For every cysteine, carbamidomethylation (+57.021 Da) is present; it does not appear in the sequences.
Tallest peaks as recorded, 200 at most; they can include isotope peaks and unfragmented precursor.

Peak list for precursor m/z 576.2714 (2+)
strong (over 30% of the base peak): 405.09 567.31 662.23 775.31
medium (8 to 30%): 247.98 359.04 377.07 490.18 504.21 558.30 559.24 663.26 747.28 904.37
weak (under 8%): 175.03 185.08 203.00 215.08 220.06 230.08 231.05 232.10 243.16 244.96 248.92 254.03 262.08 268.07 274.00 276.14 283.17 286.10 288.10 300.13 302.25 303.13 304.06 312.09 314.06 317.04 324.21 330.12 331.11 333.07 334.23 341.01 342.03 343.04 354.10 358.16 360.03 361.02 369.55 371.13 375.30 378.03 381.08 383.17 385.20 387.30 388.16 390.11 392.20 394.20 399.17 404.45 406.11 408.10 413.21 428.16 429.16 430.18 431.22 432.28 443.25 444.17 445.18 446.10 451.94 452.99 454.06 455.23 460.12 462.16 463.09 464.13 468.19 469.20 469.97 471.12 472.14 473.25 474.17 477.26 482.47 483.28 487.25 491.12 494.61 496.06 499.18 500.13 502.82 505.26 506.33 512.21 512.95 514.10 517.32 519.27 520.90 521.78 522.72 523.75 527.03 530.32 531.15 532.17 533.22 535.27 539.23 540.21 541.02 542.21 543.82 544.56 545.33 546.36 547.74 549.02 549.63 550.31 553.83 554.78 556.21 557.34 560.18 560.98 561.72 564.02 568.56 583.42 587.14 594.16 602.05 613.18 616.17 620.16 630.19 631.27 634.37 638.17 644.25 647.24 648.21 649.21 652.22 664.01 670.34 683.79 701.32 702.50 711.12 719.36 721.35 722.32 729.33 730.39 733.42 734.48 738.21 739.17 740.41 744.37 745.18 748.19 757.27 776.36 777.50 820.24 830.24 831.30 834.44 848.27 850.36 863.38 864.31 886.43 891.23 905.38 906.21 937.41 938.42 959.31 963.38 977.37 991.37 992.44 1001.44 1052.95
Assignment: CSELSAVTER - 0.99
Precursor error: -0.5 ppm; Share of listed intensity explained: 69%; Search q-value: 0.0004; Precursor neutral mass: 1150.528 Da
Assigned peaks: y1 (175.03), a2 (220.06), b2-H2O (230.08), b2 (247.98), y2 (304.06), b3-H2O (359.04), b3-H2O M+1 (360.03), b3 (377.07), b3 M+1 (378.03), y3 (405.09), y3 M+1 (406.11), a4 (462.16), b4-H2O (472.14), b4 (490.18), b4 M+1 (491.12), y4 (504.21), y4 M+1 (505.26), y5-NH3 (558.30), y5-NH3 M+1 (559.24), parent-H2O++ (567.31), b6-H2O (630.19), b6-H2O M+1 (631.27), y6-H2O (644.25), b6 (648.21), b6 M+1 (649.21), y6 (662.23), y6 M+1 (663.26), b7-H2O (729.33), b7-H2O M+1 (730.39), b7 (747.28), b7 M+1 (748.19), y7 (775.31), y7 M+1 (776.36), b8 (848.27), y8 (904.37), y8 M+1 (905.38), y9 (991.37), y9 M+1 (992.44)

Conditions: The sample: run type: standard; material: synthetic tryptic peptide pool. Data were collected with CID fragmentation on Orbitrap Fusion ETD. Expect fragment mass errors of up to 0.5 m/z. Source: synthetic peptides.